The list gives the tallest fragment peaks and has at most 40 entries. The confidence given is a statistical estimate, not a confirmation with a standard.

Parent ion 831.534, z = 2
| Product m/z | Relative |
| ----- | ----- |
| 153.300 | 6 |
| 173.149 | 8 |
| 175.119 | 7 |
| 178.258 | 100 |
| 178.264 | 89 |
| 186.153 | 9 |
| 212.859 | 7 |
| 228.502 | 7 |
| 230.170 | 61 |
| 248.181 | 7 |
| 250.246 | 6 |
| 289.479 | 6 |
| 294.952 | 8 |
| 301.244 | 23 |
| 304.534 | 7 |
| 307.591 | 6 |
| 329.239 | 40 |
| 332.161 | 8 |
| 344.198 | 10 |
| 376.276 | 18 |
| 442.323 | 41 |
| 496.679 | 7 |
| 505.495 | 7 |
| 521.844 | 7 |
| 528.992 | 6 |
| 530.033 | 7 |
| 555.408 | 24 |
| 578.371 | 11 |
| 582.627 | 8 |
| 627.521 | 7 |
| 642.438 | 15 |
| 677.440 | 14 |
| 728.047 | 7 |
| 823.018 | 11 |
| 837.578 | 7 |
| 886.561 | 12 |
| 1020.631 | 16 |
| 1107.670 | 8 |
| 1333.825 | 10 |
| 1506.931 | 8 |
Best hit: (+229.16)-VILSPFVVTTK(+229.16) (confident, 99%)
PTMs: a TMT 6/10/11-plex tag on the N-terminus and a TMT 6/10/11-plex tag on K11; Calculated monoisotopic mass: 1661.0533 Da; Cleavages seen: 8 of 10; Residues whose order the peaks leave open: P5-F6
Annotation: 376.276 [y(1)]; 578.371 [y(3)]; 677.440 [y(4)]; 1020.631 [y(7)]; 1107.670 [y(8)]; 1333.825 [y(10)]; 329.239 [b(1)]; 442.323 [b(2)]; 555.408 [b(3)]; 642.438 [b(4)]; 886.561 [b(6)]; 301.244 [a(1)]; 823.018 [prec-NH3^2+]; 332.161 [int(SPF)]; 344.198 [int(PFV)]; 230.170 [cleaved tag]

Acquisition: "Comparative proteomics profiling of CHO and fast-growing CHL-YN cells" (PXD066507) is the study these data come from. Species of origin: Cricetulus griseus. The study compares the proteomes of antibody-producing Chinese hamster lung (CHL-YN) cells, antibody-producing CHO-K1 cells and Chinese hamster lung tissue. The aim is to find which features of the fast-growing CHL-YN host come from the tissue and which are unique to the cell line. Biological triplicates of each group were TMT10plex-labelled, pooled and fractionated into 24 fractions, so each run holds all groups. Sample details: tmt channels: CHO-K1-IgG cells, CHL-YN-IgG cells, lung tissue (triplicates); fraction: 23. Enzyme used for proteolysis: trypsin. Spectra were acquired by HCD fragmentation; the instrument was Orbitrap Fusion Lumos.